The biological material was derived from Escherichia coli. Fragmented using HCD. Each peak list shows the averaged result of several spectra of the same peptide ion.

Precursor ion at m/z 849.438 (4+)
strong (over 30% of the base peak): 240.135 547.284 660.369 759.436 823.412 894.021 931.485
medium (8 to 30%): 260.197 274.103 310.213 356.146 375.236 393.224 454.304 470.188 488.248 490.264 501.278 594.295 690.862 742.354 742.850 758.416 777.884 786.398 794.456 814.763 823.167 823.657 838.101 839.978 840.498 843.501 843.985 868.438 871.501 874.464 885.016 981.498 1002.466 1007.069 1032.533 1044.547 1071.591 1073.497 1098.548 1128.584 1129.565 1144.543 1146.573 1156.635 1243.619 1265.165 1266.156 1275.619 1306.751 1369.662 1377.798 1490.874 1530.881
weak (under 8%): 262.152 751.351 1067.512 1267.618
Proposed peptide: AKPVLLEPIM(ox)K(succ)VEVETPEENTGDVIGDLSR
Match confidence: 50%
Other contenders: AK(succ)PVLLEPIM(ox)KVEVETPEENTGDVIGDLSR 35%
Localization is not certain.
Species: Escherichia coli
Annotation under the best match:
- y(2), 262.152
- y(3), 375.236
- y(4), 490.264
- y(5), 547.284
- y(6), 660.369
- y(7), 759.436
- y(8), 874.464
- y(9), 931.485
- y(10), 1032.533
- y(11), 1146.573
- y(12), 1275.619
- y(14)-H2O++, 742.354
- y(14)-NH3++, 742.850
- TGD internal, 274.103
- PVL internal, 310.213
- PEE internal, 356.146
- PEEN internal, 470.188